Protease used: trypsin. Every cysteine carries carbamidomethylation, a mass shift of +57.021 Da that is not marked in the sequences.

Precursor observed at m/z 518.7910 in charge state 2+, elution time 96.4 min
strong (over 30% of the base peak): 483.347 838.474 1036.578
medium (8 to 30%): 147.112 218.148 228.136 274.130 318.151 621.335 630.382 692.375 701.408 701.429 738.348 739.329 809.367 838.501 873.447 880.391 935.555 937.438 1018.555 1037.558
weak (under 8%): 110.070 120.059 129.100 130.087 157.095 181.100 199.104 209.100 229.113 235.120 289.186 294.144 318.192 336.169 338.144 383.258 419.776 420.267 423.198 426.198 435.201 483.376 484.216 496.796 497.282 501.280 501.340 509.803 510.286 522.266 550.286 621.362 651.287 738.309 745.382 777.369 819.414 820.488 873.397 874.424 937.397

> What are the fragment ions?
147.11 (y(1)) | 218.15 (y(2)) | 289.19 (y(3)) | 501.34 (y(5)) | 630.38 (y(6)) | 701.43 (y(7)) | 838.47 (y(8)) | 336.17 (b(3)) | 129.10 (y(1)-H2O) | 130.09 (y(1)-NH3) | 181.10 (b(2)-H2O) | 318.15 (b(3)-H2O) | 510.29 (precursor-NH3^2) | 1036.58 (precursor) | 338.14 (internal HAE) | 435.20 (internal PHAE) | 110.07 (immonium H)

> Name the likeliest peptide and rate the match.
TPHAEVLAAK [very high]

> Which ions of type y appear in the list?
y1, y2, y3, y5, y6, y7 and y8.

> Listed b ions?
b3.